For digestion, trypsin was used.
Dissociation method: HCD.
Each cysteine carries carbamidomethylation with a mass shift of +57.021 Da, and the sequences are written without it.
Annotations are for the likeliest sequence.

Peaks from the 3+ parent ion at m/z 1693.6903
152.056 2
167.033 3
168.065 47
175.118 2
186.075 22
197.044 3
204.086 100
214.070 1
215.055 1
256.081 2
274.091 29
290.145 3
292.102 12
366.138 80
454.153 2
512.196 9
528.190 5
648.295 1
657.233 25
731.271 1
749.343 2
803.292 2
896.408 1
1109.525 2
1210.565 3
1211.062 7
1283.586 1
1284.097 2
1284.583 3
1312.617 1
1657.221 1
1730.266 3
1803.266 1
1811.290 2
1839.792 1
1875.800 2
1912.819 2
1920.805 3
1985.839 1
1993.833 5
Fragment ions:
- y1, 175.118
- y2, 290.145
- y6, 648.295
- y7, 749.343
- y8, 896.408
- ox HexNAc-2H2O, 168.065
- ox HexNAc-H2O, 186.075
- ox HexNAc, 204.086
- ox NeuAc-H2O, 274.091
- ox NeuAc, 292.102
- ox HexHexNAc, 366.138
- ox HexHexNAcFuc, 512.196
- ox Hex2HexNAc, 528.190
- ox HexHexNAcNeuAc, 657.233
- Y1^2, 1210.565
- Y1+Fuc^2, 1283.586
- Y1^2 iso1, 1211.062
- Y1+Fuc^2 iso1, 1284.097
Peptide call: SLGSGGSVSQLFSNFTGSVDDR carrying about 2862 Da of N-glycan of unsettled composition (0.90)
Precursor neutral mass: 5078.049 Da